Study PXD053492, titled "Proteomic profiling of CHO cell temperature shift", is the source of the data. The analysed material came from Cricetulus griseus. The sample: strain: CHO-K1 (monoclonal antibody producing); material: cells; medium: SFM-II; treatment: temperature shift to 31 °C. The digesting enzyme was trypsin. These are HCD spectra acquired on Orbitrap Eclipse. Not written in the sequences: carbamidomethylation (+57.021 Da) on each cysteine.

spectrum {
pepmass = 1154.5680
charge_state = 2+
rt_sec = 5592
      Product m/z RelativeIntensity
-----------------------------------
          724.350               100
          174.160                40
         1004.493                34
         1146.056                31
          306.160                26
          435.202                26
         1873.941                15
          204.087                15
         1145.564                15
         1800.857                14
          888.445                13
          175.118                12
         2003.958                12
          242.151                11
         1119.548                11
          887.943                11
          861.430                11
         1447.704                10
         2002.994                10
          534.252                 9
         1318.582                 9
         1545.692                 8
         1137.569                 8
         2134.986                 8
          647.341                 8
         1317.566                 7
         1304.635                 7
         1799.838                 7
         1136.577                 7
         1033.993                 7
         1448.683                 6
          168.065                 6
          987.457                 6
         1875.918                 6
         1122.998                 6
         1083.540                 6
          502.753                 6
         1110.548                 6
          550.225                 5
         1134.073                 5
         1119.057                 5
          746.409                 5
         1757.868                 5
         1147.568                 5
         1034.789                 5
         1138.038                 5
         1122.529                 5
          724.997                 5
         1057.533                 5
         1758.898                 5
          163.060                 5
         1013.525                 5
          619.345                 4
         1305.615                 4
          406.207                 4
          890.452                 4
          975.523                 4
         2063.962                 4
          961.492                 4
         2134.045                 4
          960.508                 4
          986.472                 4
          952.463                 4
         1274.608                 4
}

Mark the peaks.
y1 +R: 175.118
y2 +M: 306.160
y3 +E: 435.202
y4 +D: 550.225
y7 +ALR: 890.452
y8 +N: 1004.493
y12: 1447.704
y12++: 724.350
y15++ +LVD: 887.943
y16++ +E: 952.463
y17++ +Y: 1033.993
b2 +IQ: 242.151
b4 +YE: 534.252
b5 +L: 647.341
b6 +V: 746.409
b7 +D: 861.430
b11: 1304.635
b15: 1758.898
b16 +D: 1873.941
b17 +E: 2002.994
y8-H2O: 986.472
y8-NH3: 987.457
y13-NH3: 1545.692
y15-NH3: 1757.868
a5: 619.345
precursor-H2O++: 1145.564
precursor-NH3++: 1146.056
y15++ isotope: 888.445

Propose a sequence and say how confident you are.
- IQYELVDISQDNALRDEMR	0.99

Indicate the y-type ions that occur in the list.
y1, y2, y3, y4, y7, y8, y12, y15, y16 and y17.

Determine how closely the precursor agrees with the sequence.
Theory gives m/z 1154.5655; the error is then +2.1 ppm.